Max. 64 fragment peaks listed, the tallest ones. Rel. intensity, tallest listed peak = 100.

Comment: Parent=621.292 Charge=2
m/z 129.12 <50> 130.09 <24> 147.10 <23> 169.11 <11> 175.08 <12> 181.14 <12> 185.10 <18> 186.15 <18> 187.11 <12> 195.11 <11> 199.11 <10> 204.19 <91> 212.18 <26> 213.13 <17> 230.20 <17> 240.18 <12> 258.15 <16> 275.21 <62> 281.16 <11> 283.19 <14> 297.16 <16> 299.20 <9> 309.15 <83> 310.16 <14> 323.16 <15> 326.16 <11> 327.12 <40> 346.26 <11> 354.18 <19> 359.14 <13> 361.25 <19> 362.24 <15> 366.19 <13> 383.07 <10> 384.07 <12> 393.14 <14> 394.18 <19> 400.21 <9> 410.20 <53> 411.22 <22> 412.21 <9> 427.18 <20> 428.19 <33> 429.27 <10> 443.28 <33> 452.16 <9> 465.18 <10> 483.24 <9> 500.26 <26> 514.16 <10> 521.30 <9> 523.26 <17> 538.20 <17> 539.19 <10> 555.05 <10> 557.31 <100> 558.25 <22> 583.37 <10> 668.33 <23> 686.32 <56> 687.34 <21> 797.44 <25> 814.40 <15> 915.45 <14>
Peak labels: 147.10: y1 +K; 204.19: y2 +G; 275.21: y3 +A; 346.26: y4 +A; 443.28: y5 +P; 500.26: y6 +G; 557.31: y7 +G; 686.32: y8 +E; 814.40: y9 +Q; 915.45: y10 +T; 199.11: b2 +[Gln->pyro-Glu]-QS; 327.12: b3 +Q; 428.19: b4 +T; 129.12: y1-H2O; 258.15: y3-NH3; 483.24: y6-NH3; 181.14: b2-H2O; 309.15: b3-H2O; 410.20: b4-H2O; 538.20: b5-H2O; 299.20: a3; 400.21: a4; 668.33: y8-H2O or b6-NH3; 429.27: b4 13C; 558.25: y7 13C; 687.34: y8 13C
Candidate peptides:
  [Gln->pyro-Glu]-QSQTQEGGPAAGK	99%
PTMs: cyclisation to pyroglutamate on the N-terminus
Formula: C50H80N16O21
Matched intensity: 61%
Backbone bonds with an ion: 11 of 12
Species: Mus musculus
Residues the ladder does not order: Q1-S2

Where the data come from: Species: Mus musculus. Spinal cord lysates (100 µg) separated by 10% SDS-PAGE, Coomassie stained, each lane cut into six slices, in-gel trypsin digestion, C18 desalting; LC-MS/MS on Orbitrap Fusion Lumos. Sample details: material: spinal cord lysate; extract: SDS-PAGE gel slice, in-gel trypsin digest. Source instrument: Orbitrap Fusion Lumos. The fragment scans are low resolution (about ±0.5 m/z).